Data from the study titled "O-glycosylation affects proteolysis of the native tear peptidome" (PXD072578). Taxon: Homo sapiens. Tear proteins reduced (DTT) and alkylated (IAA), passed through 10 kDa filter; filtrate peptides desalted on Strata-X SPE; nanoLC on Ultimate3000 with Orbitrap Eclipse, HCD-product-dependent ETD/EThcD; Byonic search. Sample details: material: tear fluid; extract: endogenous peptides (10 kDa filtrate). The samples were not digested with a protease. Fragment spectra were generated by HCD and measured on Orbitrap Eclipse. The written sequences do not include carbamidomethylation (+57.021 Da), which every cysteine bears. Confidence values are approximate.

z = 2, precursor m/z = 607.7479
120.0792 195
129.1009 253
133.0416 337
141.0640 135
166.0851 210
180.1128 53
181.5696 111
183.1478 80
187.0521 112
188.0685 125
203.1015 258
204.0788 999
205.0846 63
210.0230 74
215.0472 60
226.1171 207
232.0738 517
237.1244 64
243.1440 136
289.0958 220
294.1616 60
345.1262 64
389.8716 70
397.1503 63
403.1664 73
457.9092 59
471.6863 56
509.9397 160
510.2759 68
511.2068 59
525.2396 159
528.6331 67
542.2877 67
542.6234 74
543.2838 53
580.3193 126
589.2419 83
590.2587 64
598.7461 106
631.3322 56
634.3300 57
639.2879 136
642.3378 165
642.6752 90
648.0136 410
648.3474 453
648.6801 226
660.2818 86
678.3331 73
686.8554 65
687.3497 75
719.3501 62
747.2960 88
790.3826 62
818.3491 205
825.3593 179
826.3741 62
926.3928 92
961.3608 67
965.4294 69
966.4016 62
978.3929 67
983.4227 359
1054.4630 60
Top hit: CAGTGENKCAF
Confidence in the match: 0.99
Modifications: only the fixed ones
Share of listed intensity explained: 48%
Backbone bonds with an ion: 9 of 10
Organism: Homo sapiens
Interpreted peaks:
120.0792 195 immonium F
129.1009 253 unknown
133.0416 337 a1
141.0640 135 unknown
166.0851 210 y1
180.1128 53 unknown
181.5696 111 unknown
183.1478 80 unknown
187.0521 112 unknown
188.0685 125 unknown
203.1015 258 unknown
204.0788 999 a2
205.0846 63 a2 13C
210.0230 74 unknown
215.0472 60 unknown
226.1171 207 unknown
232.0738 517 b2
237.1244 64 y2
243.1440 136 internal NK
289.0958 220 b3
294.1616 60 unknown
345.1262 64 unknown
389.8716 70 unknown
397.1503 63 y3
403.1664 73 unknown
457.9092 59 unknown
471.6863 56 unknown
509.9397 160 unknown
510.2759 68 unknown
511.2068 59 unknown
525.2396 159 y4
528.6331 67 unknown
542.2877 67 unknown
542.6234 74 unknown
543.2838 53 unknown
580.3193 126 unknown
589.2419 83 unknown
590.2587 64 unknown
598.7461 106 p-H2O²⁺
631.3322 56 unknown
634.3300 57 unknown
639.2879 136 y5
642.3378 165 unknown
642.6752 90 unknown
648.0136 410 unknown
648.3474 453 unknown
648.6801 226 unknown
660.2818 86 unknown
678.3331 73 unknown
686.8554 65 unknown
687.3497 75 unknown
719.3501 62 unknown
747.2960 88 unknown
790.3826 62 unknown
818.3491 205 b8
825.3593 179 y7
826.3741 62 unknown
926.3928 92 y8
961.3608 67 b9-NH3
965.4294 69 y9-H2O
966.4016 62 y9-NH3
978.3929 67 b9
983.4227 359 y9
1054.4630 60 y10